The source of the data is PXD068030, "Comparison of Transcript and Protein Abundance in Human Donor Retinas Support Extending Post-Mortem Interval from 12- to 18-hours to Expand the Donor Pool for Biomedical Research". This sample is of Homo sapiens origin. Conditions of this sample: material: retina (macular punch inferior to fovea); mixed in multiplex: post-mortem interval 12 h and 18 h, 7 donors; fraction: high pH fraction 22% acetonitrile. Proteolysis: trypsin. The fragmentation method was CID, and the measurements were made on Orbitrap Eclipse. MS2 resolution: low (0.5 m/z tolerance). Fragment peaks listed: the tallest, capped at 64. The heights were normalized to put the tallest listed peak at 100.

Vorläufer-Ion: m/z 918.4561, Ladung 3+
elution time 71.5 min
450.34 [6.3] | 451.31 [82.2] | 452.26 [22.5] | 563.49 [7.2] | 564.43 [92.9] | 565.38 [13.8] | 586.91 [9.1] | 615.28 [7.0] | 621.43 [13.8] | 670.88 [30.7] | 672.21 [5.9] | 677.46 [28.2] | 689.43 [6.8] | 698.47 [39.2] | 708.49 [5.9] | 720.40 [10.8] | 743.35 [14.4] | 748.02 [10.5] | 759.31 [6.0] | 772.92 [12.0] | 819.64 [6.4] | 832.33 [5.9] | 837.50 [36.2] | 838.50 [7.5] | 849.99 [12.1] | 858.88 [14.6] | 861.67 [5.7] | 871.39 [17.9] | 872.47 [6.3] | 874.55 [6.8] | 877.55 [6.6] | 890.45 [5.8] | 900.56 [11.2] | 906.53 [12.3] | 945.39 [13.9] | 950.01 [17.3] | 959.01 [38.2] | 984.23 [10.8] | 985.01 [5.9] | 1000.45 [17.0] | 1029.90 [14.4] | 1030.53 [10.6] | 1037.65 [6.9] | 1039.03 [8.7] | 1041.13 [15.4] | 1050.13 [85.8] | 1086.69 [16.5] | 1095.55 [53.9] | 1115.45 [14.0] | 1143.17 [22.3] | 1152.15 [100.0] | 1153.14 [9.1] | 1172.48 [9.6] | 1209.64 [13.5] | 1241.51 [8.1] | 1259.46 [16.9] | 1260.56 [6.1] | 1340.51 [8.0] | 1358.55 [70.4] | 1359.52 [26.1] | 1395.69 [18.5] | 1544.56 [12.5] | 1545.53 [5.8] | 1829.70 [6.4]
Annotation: y1 at 451.31; y2 at 564.43; y2 isotope at 565.38; b8 2+ at 586.91; b2 at 615.28; b10-H2O 2+ at 670.88; b3 at 672.21; y3 at 677.46; y10-H2O 2+ at 689.43; y10 2+ at 698.47; b11 2+ at 708.49; b4 at 743.35; y11 2+ at 748.02; b12 2+ at 772.92; y4 at 837.50; y4 isotope at 838.50; b14-H2O 2+ at 849.99; b14 2+ at 858.88; b5 at 871.39; b5 isotope at 872.47; y14 2+ at 877.55; y5-H2O or b15-H2O 2+ at 906.53; b16-H2O 2+ at 950.01; b16 2+ at 959.01; b6 at 1000.45; b17-H2O 2+ at 1029.90; y6 at 1037.65; b17 2+ at 1039.03; b18-H2O 2+ at 1086.69; b18 2+ at 1095.55; b7 at 1115.45; b19-H2O 2+ or y19-NH3 2+ at 1143.17; b19 2+ at 1152.15; b8 at 1172.48; y8 at 1209.64; b9-H2O at 1241.51; b9 at 1259.46; b9 isotope at 1260.56; b10-H2O at 1340.51; b10 at 1358.55; b10 isotope at 1359.52; y10 at 1395.69; b12 at 1544.56; b12 isotope at 1545.53; b15 at 1829.70
Interpretation: [TMTpro]-M[Oxidation]YGAQEDGSVGEGDLSC[Carbamidomethyl]ILK[TMTpro] (almost certain)
Mods: a TMTpro tag on the N-terminus, oxidation on M1, carbamidomethylation on C17 and a TMTpro tag on K20; Elemental formula: C104[13C]14H191N25[15N]4O41S2; Theoretical neutral mass: 2752.3545 Da; Mass error: -2.9 ppm; Intensity explained: 79%; Cleavages seen: 17 of 19; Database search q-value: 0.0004; Protein's organism: Homo sapiens; Order not fixed by the main ion series: M1-Y2, G13-D14